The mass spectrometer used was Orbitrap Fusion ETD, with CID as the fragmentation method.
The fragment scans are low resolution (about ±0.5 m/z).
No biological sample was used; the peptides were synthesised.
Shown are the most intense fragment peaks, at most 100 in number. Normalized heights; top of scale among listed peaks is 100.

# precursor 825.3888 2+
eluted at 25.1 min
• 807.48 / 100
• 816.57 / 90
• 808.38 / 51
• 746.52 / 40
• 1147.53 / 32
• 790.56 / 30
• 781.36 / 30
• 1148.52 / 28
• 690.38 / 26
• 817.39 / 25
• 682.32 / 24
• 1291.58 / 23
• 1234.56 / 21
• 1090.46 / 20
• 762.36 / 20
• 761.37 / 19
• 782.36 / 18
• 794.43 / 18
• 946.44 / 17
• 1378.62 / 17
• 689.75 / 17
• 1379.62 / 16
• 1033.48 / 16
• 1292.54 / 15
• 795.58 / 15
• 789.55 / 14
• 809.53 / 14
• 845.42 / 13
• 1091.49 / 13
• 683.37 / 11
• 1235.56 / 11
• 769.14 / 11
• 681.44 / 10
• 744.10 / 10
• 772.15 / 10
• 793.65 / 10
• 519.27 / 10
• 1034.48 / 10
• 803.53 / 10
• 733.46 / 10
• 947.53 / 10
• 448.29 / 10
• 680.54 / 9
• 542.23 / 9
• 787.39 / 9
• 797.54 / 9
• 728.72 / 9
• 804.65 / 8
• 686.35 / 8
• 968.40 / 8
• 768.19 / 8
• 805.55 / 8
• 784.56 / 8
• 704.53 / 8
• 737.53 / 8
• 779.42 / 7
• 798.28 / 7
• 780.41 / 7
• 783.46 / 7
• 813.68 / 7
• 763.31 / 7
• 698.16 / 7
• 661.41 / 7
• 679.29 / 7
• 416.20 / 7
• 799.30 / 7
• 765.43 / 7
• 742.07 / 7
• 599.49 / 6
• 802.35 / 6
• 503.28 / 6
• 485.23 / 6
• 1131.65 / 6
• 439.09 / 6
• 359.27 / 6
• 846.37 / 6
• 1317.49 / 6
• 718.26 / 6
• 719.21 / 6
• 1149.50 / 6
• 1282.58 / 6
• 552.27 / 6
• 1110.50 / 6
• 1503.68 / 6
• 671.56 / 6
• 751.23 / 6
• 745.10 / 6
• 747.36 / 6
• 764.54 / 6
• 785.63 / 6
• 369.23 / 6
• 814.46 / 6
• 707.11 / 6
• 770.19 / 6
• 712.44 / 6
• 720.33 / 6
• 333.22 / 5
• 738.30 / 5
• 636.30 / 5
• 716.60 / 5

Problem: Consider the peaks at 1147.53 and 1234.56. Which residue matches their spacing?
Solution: Difference 87.03, in line with serine (S) (residue mass 87.03).

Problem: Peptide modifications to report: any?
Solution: None.

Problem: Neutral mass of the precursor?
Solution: 1648.763 Da, the result of (m/z minus 1.00728) times 2.

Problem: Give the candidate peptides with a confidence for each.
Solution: SAISGSGGSTYYADSVK 0.99

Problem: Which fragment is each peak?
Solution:
816.57 p-H2O++
746.52 y15++
1147.53 y11
1148.52 y11 13C
682.32 y6
1291.58 y13
1234.56 y12
1090.46 y10
946.44 y8
1378.62 y14
689.75 y14++
1379.62 y14 13C
1033.48 y9
1292.54 y13 13C
845.42 y7
1091.49 y10 13C
683.37 y6 13C
1235.56 y12 13C
519.27 y5
1034.48 y9 13C
947.53 y8 13C
448.29 y4
542.23 b7-H2O
787.39 b10-H2O
686.35 b9-H2O
968.40 b11
416.20 b5
503.28 b6
485.23 b6-H2O
359.27 b4
846.37 y7 13C
1317.49 b14
1503.68 b16
333.22 y3

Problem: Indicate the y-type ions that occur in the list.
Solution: y3, y4, y5, y6, y7, y8, y9, y10, y11, y12, y13, y14 and y15.